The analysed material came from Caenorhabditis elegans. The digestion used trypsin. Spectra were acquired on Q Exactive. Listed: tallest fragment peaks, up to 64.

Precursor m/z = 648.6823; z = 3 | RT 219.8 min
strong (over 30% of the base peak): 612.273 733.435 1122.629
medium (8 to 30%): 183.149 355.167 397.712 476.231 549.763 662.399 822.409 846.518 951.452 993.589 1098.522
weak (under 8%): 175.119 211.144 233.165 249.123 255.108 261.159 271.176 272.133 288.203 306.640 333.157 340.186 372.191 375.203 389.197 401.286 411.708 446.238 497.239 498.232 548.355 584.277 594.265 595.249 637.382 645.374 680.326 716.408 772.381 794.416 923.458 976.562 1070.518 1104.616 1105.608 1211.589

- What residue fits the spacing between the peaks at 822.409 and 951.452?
  Peak-to-peak difference 129.043; matches glutamate (E), residue mass 129.043.

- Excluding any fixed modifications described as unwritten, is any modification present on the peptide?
  No modifications to list.

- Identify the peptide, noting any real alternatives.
  DRPENPIEFLANFLLR, high, 99%

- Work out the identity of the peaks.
  - 612.273: b5
- 733.435: y6
- 1122.629: y9
- 951.452: b8
- 993.589: y8
- 662.399: y5
- 1098.522: b9
- 846.518: y7
- 355.167: b6^2+
- 476.231: b8^2+
- 183.149: internal PI-CO
- 822.409: b7
- 549.763: b9^2+
- 175.119: y1
- 288.203: y2
- 306.640: b5^2+
- 548.355: y4
- 498.232: b4
- 411.708: b7^2+
- 794.416: a7
- 1105.608: y9-NH3
- 340.186: internal PIE
- 401.286: y3
- 233.165: internal FL-CO
- 1104.616: y9-H2O
- 595.249: b5-NH3
- 584.277: a5
- 1070.518: a9
- 680.326: internal PENPIE
- 645.374: y5-NH3
- 272.133: b2
- 923.458: a8
- 772.381: b13^2+
- 716.408: y6-NH3
- 261.159: internal FL
- 446.238: internal FLAN
- 333.157: internal ANF
- 375.203: internal NFL
- 976.562: y8-NH3
- 255.108: b2-NH3
- 211.144: internal PI
- 271.176: y2-NH3
- 594.265: b5-H2O

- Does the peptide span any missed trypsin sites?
  Missed sites: 0.

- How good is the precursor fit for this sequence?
  theoretical_mz=648.6828; error=-0.7 ppm.

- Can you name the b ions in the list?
  b2, b4, b5, b6, b7, b8, b9 and b13.